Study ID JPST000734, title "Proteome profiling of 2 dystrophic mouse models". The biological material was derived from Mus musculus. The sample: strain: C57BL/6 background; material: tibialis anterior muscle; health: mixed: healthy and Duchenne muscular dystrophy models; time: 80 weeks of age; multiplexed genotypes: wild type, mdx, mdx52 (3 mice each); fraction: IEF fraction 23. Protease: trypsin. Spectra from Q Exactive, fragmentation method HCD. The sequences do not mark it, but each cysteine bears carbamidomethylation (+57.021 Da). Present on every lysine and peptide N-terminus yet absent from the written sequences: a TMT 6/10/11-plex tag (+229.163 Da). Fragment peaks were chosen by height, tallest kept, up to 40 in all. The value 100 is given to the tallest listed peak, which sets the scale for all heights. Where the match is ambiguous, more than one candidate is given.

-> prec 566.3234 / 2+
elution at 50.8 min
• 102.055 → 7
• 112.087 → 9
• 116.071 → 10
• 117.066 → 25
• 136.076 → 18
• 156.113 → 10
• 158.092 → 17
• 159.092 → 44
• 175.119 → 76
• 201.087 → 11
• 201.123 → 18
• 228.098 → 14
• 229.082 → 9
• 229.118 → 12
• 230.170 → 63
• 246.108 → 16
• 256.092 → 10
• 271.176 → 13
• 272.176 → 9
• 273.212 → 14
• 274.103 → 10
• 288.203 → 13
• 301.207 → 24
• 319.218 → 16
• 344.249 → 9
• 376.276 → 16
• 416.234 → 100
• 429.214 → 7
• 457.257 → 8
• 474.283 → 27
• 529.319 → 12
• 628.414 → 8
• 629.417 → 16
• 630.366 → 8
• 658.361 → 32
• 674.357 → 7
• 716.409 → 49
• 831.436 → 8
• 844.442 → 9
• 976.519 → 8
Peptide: ADLEWLR, 99%
Calculated mass: 1130.6287 Da
Precursor error: +3.1 ppm
Explained intensity: 72%
Backbone bonds with an ion: 6 of 6
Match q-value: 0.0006
Protein match: Nebulin (Neb, A0A571BF58)
Taxon: Mus musculus
Stretches of unproven order: none
Ions assigned: 102.055 is E immonium | 112.087 is R-NH3 immonium | 158.092 is y1-NH3 | 159.092 is W immonium | 175.119 is y1 | 201.123 is internal-DL-CO | 229.118 is internal-DL | 230.170 is whole tag | 271.176 is y2-NH3 | 273.212 is a1 | 288.203 is y2 | 301.207 is b1 | 416.234 is b2 | 429.214 is internal-LEW | 457.257 is y3-NH3 | 474.283 is y3 | 529.319 is b3 | 630.366 is a4 | 658.361 is b4 | 716.409 is y5 | 831.436 is y6 | 844.442 is b5